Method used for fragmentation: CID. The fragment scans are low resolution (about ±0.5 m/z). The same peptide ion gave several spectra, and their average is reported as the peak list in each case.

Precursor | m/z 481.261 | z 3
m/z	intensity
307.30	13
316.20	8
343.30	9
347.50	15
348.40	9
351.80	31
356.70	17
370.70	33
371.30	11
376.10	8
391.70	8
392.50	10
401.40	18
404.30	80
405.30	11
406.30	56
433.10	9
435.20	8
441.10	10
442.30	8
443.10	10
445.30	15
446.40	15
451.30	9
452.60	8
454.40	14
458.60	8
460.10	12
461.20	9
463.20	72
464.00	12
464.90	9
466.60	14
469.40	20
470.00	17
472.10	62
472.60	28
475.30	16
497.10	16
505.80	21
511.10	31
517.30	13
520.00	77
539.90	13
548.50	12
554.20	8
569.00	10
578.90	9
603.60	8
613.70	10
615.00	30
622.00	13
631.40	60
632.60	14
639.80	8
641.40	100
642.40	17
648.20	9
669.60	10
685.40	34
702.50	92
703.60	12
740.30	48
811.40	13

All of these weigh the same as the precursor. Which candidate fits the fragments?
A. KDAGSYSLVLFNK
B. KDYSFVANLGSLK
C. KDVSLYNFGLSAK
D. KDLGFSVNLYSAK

B, i.e. KDYSFVANLGSLK. Tally of matched b and y ions: 4 for A, 17 for B, 5 for C and 4 for D.

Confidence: very high
Assigned peaks: {"y6^2": 316.20, "y7^2": 351.80, "b6^2": 370.70, "y8^2": 401.40, "y4": 404.30, "y4 13C": 405.30, "b7^2": 406.30, "b8^2": 463.20, "y5": 517.30, "b9^2": 520.00, "b10^2": 548.50, "y6": 631.40, "y6 13C": 632.60, "b5": 641.40, "b5 13C": 642.40, "y7": 702.50, "y7 13C": 703.60, "b6": 740.30, "b7": 811.40}